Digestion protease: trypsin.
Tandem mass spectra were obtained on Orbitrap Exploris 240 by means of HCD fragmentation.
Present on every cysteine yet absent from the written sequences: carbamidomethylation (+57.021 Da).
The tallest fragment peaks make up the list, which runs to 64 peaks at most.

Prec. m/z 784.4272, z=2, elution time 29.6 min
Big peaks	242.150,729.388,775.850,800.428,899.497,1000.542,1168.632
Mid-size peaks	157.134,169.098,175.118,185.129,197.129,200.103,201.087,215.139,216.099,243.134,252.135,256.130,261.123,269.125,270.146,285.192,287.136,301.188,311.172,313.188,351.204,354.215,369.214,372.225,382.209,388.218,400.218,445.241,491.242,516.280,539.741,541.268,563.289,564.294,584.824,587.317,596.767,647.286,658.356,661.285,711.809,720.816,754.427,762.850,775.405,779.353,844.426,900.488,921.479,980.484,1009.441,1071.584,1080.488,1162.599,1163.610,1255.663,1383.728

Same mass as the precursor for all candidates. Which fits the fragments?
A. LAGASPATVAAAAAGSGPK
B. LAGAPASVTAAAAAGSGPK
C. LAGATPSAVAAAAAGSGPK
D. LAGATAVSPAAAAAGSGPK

A, peptide LAGASPATVAAAAAGSGPK.

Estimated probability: 0.99
Fragment ions: 157.134 = a2; 169.098 = PA internal; 185.129 = b2; 200.103 = AGA internal; 216.099 = GAS internal; 242.150 = b3; 252.135 = PAT-H2O internal; 256.130 = ASP internal; 270.146 = PAT internal; 285.192 = a4; 287.136 = AGAS internal; 301.188 = y3; 313.188 = b4; 369.214 = PATV internal; 372.225 = a5; 382.209 = b5-H2O; 388.218 = y4; 400.218 = b5; 445.241 = y5; 516.280 = y6; 584.824 = y14²⁺; 587.317 = y7; 658.356 = y8; 729.388 = y9; 800.428 = y10; 899.497 = y11; 1000.542 = y12; 1071.584 = y13; 1168.632 = y14; 1255.663 = y15; 1383.728 = y17